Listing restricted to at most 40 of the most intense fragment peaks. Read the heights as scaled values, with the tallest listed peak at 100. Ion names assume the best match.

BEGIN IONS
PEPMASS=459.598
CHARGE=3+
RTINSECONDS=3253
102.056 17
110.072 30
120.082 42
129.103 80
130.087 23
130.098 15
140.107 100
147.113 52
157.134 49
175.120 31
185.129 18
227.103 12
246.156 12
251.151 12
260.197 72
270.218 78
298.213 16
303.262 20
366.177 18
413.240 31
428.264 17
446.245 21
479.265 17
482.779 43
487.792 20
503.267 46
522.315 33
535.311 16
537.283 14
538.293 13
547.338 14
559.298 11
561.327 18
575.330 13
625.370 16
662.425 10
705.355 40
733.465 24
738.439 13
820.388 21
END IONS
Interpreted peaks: 147.113 = y1+ +K, 260.197 = y2+ +I, 625.370 = y5+ +HLD, 482.779 = y8++ +PEL, 298.213 = b2+ +K[+56.0262]L, 413.240 = b3+ +D, 559.298 = b9++, 129.103 = y1-H2O+, 130.087 = y1-NH3+, 157.134 = a1+, 270.218 = a2+, 366.177 = HLD internal, 479.265 = LHLD internal, 705.355 = PELHLD internal, 102.056 = imm E, 110.072 = imm H
ID: K[+56.0262]LDPELHLDIK, probability 75%; [+56.0262]-KLDPELHLDIK, probability 15%
The doubt is over which residue is modified.
Protein's organism: Homo sapiens
Observed mass: 1375.772 Da

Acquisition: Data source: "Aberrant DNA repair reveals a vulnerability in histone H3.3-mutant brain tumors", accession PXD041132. The sample analysed here came from Homo sapiens. Sample conditions: strain: U2OS; material: cells (histone gel bands from total extract). The digestion used trypsin. The peptide ions were fragmented by HCD; the mass spectrometer was Q Exactive HF.